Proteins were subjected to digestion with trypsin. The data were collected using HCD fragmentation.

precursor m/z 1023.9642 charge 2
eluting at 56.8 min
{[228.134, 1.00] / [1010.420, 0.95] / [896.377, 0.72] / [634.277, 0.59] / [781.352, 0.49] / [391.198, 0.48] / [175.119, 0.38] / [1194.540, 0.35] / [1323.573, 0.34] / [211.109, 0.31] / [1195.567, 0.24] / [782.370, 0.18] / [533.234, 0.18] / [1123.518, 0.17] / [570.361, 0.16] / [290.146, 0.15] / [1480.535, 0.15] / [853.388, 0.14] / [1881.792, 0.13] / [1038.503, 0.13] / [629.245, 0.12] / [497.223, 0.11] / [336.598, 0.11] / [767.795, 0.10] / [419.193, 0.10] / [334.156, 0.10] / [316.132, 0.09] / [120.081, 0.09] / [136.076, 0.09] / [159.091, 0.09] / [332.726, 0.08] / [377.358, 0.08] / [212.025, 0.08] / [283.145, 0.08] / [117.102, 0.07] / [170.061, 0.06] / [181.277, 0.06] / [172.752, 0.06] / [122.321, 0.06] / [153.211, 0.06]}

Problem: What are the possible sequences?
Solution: VQYFWEALNN(deam)FTNEDR
Confidence in the match: 0.98
Next best: -

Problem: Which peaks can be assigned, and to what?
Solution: {"y(1)": 175.119, "y(2)": 290.146, "y(3)": 419.193, "y(4)": 533.234, "y(5)": 634.277, "y(6)": 781.352, "y(7)": 896.377, "y(8)": 1010.420, "y(9)": 1123.518, "y(10)": 1194.540, "y(11)": 1323.573, "b(2)": 228.134, "b(3)": 391.198, "b(6)": 853.388, "b(2)-NH3": 211.109, "WE internal": 316.132, "FW internal": 334.156, "YFW internal": 497.223, "imm F": 120.081, "imm Y": 136.076, "imm W": 159.091}

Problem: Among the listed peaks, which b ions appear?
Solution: b2, b3 and b6.

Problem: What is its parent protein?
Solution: E3 ubiquitin-protein ligase HECTD3 (HECTD3, Q5T447), residues 770 to 785.